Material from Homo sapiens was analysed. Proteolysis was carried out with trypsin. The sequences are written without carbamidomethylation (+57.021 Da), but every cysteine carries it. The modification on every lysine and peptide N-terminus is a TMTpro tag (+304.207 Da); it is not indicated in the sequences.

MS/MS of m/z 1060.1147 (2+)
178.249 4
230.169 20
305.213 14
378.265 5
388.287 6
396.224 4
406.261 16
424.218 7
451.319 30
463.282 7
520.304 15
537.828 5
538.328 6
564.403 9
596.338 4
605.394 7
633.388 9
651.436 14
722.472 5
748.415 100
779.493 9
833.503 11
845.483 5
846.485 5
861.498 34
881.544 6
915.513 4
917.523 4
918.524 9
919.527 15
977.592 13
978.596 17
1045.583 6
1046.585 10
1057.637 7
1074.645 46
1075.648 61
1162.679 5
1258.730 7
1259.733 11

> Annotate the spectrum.
mz,ion
451.32,y1 +K
564.40,y2 +L
651.44,y3 +S
722.47,y4 +A
779.49,y5 +G
977.59,y7 +PT
1074.65,y8 +P
537.83,y8^2+
1258.73,y10 +PS
406.26,b1 +T
463.28,b2 +G
520.30,b3 +G
633.39,b4 +L
748.42,b5 +D
861.50,b6 +L
1045.58,b8 +PS
378.27,a1
605.39,a4
833.50,a6
424.22,internal PPTGA
305.21,tag ion
538.33,y8^2+ 13C
1075.65,y8 13C

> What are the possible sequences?
TGGLDLPSPPTGASLK, confident